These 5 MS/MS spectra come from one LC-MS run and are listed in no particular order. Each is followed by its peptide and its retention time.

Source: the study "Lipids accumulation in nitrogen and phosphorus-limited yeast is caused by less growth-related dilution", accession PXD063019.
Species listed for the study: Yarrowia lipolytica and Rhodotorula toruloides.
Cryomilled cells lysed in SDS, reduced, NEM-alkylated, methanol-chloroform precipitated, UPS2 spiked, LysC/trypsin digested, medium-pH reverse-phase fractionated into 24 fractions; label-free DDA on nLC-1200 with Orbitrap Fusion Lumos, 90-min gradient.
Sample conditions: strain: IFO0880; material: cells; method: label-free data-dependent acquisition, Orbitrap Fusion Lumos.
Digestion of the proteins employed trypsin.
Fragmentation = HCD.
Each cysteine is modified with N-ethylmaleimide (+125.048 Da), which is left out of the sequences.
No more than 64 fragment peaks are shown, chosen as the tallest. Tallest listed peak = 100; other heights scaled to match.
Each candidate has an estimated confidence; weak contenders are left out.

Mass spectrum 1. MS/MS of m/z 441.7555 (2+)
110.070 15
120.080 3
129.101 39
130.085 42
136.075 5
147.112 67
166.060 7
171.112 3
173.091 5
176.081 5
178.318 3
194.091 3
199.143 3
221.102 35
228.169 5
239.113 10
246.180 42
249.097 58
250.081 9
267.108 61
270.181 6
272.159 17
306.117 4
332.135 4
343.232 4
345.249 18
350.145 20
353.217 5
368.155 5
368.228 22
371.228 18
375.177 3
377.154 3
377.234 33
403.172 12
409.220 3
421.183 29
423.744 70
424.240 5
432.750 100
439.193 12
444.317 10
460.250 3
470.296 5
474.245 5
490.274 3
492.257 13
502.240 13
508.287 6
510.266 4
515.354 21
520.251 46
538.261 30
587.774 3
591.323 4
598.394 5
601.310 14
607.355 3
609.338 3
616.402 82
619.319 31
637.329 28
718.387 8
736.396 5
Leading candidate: EHTAVVVK
Reliability: 99%
Ions assigned: immonium H (110.070) | y1-18 (129.101) | y1-17 (130.085) | y1 (147.112) | int. AV (171.112) | int. TA (173.091) | int. VV (199.143) | y2-18 (228.169) | a2 (239.113) | y2 (246.180) | b2-18 (249.097) | b2 (267.108) | int. AVV (270.181) | int. TAV (272.159) | y3 (345.249) | b3-18 (350.145) | b3 (368.155) | y7-18^2+ (368.228) | int. TAVV (371.228) | y7^2+ (377.234) | int. HTAV (409.220) | b4-18 (421.183) | precursor-18^2+ (432.750) | b4 (439.193) | y4 (444.317) | a5 (510.266) | y5 (515.354) | b5-18 (520.251) | b5 (538.261) | y6-18 (598.394) | a6 (609.338) | y6 (616.402) | b6-18 (619.319) | b6 (637.329) | b7-18 (718.387) | b7 (736.396)
Retention time: 26.9 min

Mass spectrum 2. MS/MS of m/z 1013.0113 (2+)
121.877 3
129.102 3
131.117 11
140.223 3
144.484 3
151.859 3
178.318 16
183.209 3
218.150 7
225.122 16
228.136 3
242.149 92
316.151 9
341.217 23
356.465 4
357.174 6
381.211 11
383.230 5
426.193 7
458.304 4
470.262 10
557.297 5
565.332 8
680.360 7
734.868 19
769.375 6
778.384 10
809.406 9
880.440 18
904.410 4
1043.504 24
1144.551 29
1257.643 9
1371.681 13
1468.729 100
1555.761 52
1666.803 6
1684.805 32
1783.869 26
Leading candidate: IQVESPNLTYAEDALYAK
Reliability: 99%
Ions assigned: y1-18 (129.102) | y2 (218.150) | b2-17 (225.122) | int. QV (228.136) | b2 (242.149) | int. VES (316.151) | b3 (341.217) | int. QVE (357.174) | y3 (381.211) | b4 (470.262) | b5 (557.297) | y5 (565.332) | y6 (680.360) | y13^2+ (734.868) | y14-18^2+ (769.375) | y14^2+ (778.384) | y7 (809.406) | y8 (880.440) | y9 (1043.504) | y10 (1144.551) | y11 (1257.643) | y12 (1371.681) | y13 (1468.729) | y14 (1555.761) | y15-18 (1666.803) | y15 (1684.805) | y16 (1783.869)
Retention time: 72.8 min

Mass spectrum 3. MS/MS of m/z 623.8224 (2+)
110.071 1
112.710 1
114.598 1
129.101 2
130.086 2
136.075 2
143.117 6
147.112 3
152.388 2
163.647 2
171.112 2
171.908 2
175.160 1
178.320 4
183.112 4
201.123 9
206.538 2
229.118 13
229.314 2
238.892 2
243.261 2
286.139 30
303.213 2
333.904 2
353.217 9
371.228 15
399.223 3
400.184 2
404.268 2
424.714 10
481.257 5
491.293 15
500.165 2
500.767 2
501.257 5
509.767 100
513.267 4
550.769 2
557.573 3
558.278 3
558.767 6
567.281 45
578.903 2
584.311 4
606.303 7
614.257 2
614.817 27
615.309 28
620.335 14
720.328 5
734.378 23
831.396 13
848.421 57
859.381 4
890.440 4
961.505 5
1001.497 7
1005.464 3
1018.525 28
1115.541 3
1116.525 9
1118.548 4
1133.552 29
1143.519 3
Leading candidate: IDGLNNESTRK
Reliability: 99%
Ions assigned: y1-18 (129.101) | y1-17 (130.086) | int. GL-28 (143.117) | y1 (147.112) | int. GL (171.112) | a2 (201.123) | b2 (229.118) | b3 (286.139) | y2 (303.213) | a4 (371.228) | b4 (399.223) | int. DGLN (400.184) | y7^2+ (424.714) | y8^2+ (481.257) | y4 (491.293) | y9-18^2+ (500.767) | y9-17^2+ (501.257) | y9^2+ (509.767) | b5 (513.267) | b10^2+ (550.769) | y10-18^2+ (558.278) | y10-17^2+ (558.767) | y10^2+ (567.281) | precursor-18^2+ (614.817) | precursor-17^2+ (615.309) | y5 (620.335) | y6 (734.378) | y7-17 (831.396) | y7 (848.421) | y8 (961.505) | y9-17 (1001.497) | y9 (1018.525) | y10-18 (1115.541) | y10-17 (1116.525) | y10 (1133.552)
Retention time: 21.4 min

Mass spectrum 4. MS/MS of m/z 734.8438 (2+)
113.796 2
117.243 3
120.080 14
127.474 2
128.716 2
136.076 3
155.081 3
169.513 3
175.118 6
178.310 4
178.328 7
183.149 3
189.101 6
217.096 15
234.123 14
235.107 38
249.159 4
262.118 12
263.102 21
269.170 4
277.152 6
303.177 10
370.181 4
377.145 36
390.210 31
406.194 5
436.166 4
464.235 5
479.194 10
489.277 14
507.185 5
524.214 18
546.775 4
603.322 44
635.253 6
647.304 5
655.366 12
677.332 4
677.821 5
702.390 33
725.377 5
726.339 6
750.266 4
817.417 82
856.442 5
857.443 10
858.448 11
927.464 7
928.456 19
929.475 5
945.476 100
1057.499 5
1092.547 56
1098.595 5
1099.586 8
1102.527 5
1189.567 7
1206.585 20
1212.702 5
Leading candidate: N[+0.9840]FNFQDVNVSGAR
Reliability: 95%
Ions assigned: immonium F (120.080) | y1 (175.118) | int. FN-28 (234.123) | a2 (235.107) | int. FN (262.118) | b2 (263.102) | y3 (303.177) | b3 (377.145) | y4 (390.210) | y9-18^2+ (464.235) | y5 (489.277) | b4-17 (507.185) | b4 (524.214) | y10^2+ (546.775) | y6 (603.322) | b5-17 (635.253) | y12^2+ (677.332) | y7 (702.390) | b6-17 (750.266) | y8 (817.417) | y9-18 (927.464) | y9-17 (928.456) | y9 (945.476) | y10 (1092.547) | y11-17 (1189.567) | y11 (1206.585)
Retention time: 63.4 min

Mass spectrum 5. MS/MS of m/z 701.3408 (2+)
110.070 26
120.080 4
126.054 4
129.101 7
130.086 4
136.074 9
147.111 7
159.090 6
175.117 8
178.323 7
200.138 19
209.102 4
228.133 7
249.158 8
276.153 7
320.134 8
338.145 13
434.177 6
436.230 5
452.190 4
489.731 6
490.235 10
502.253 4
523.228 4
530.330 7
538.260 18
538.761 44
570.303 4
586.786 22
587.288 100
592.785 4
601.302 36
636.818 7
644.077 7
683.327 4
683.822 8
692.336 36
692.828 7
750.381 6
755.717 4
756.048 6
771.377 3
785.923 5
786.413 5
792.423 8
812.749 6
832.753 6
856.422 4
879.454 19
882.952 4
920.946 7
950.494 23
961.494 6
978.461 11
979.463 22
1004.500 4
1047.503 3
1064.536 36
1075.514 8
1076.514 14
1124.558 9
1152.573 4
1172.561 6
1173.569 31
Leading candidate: EAHNASFDELLR
Reliability: 99%
Ions assigned: immonium H (110.070) | immonium F (120.080) | y1 (175.117) | b3-18 (320.134) | b3 (338.145) | b4-18 (434.177) | b4 (452.190) | b5 (523.228) | y4 (530.330) | y10-17^2+ (592.785) | y10^2+ (601.302) | y11^2+ (636.818) | precursor-18^2+ (692.336) | precursor-17^2+ (692.828) | y6 (792.423) | y7 (879.454) | y8 (950.494) | y9-17 (1047.503) | y9 (1064.536)
Retention time: 57.9 min